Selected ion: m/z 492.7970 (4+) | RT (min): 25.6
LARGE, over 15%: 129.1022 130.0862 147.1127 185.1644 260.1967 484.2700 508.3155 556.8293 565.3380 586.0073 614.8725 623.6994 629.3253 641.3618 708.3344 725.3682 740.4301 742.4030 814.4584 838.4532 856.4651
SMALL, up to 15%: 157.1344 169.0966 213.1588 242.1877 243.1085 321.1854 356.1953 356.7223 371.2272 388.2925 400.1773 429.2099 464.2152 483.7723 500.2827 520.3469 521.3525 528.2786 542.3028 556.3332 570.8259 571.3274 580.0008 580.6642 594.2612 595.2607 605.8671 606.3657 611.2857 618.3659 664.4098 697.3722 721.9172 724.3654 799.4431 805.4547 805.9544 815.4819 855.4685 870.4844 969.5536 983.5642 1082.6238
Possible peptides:
1. VLKGQDVVNSIVRGDKIK [0.99]
Elemental formula: C86H154N26O26; Precursor mass error: +3.1 ppm; Matched intensity: 57%; Cleavages seen: 11 of 17; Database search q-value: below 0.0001; Protein: Peptidyl-prolyl cis-trans isomerase (Amuc_0949, B2UQP6); Taxon: Akkermansia muciniphila; Order taken from the database: G4-Q5, S10-D15
Matched peaks: 147.1127 is y1+, 260.1967 is y2+, 388.2925 is y3+, 508.3155 is y9++, 565.3380 is y10++, 614.8725 is y11++, 664.4098 is y12++, 721.9172 is y13++, 814.4584 is y15++, 586.0073 is y16+++, 623.6994 is y17+++, 213.1588 is b2+, 641.3618 is b6+, 321.1854 is b6++, 740.4301 is b7+, 129.1022 is y1-H2O+, 130.0862 is y1-NH3+, 242.1877 is y2-H2O+, 556.3332 is y10-H2O++, 556.8293 is y10-NH3++, 605.8671 is y11-H2O++, 606.3657 is y11-NH3++, 805.4547 is y15-H2O++, 805.9544 is y15-NH3++, 185.1644 is a2+, 429.2099 is int KGQD
Likely also present: KGYDFILK, charge 2, m/z 492.28; its peaks: 464.2152 is b4+, 520.3469 is y4+, 611.2857 is b5+, 724.3654 is b6+

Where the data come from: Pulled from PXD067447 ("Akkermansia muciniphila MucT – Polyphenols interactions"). Sample origin: Akkermansia muciniphila ATCC BAA-835. Sample details: strain: MucT (ATCC BAA-835); material: cells; medium: basal medium; treatment: vehicle control; time: 21 h. The protease here was trypsin. Instrument and fragmentation method: Orbitrap Exploris 480, HCD.